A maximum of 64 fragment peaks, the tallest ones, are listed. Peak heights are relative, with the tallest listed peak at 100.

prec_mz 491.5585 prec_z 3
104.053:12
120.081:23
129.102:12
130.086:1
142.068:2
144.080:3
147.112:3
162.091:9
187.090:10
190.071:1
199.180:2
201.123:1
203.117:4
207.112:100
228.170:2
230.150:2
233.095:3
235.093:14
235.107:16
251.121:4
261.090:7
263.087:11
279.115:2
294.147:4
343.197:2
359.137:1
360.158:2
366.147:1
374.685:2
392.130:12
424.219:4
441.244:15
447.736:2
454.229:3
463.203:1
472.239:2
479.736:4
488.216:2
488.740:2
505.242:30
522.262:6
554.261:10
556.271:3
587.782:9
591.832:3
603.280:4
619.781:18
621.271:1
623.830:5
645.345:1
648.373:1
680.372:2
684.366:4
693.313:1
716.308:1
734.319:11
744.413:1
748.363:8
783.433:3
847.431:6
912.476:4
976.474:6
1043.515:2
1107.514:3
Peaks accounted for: 207.112 -> a2 | 505.242 -> y4 | 120.081 -> imm(F) | 619.781 -> y10 2+ | 235.107 -> b2 | 441.244 -> y4-CH4SO | 235.093 -> internal MM-CO | 104.053 -> imm(M) | 129.102 -> y1-H2O | 392.130 -> internal MME | 263.087 -> internal MM | 554.261 -> y9 2+ | 587.782 -> y10-CH4SO 2+ | 748.363 -> y6 | 261.090 -> internal ME | 847.431 -> y7 | 522.262 -> y9-CH4SO 2+ | 976.474 -> y8 | 251.121 -> internal FM-CO | 479.736 -> y8-H2O 2+ | 424.219 -> y7 2+ | 294.147 -> y2 | 912.476 -> y8-CH4SO | 684.366 -> y6-CH4SO | 233.095 -> internal ME-CO | 783.433 -> y7-CH4SO | 147.112 -> y1 | 556.271 -> y5-CH4SO | 1107.514 -> y9 | 488.740 -> y8 2+ | 360.158 -> internal MEV | 228.170 -> internal VK | 279.115 -> internal FM | 1043.515 -> y9-CH4SO | 230.150 -> y2-CH4SO | 343.197 -> internal VKD | 472.239 -> internal EVKD | 374.685 -> y6 2+ | 488.216 -> y4-NH3 | 366.147 -> b3 | 693.313 -> y11 2+ | 130.086 -> y1-NH3 | 359.137 -> internal PNM(+15.99)
Peptide: SFMMEVKDPNM(+15.99)K (secure, 99%)
Mods: oxidation on M11; Calculated mass: 1471.6509 Da; Bonds covered: 9 of 11; Protein: E3 ubiquitin-protein ligase RBBP6 (RBBP6, Q7Z6E9); Residues: 197-208; Species: Homo sapiens; Observed mass: 1471.654 Da; Residues whose order the peaks leave open: K7-D8, P9-N10

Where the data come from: The sample was obtained from Homo sapiens. The sample: strain: HEK293T; material: cells. The proteins underwent trypsin digestion. Peptide fragmentation: HCD.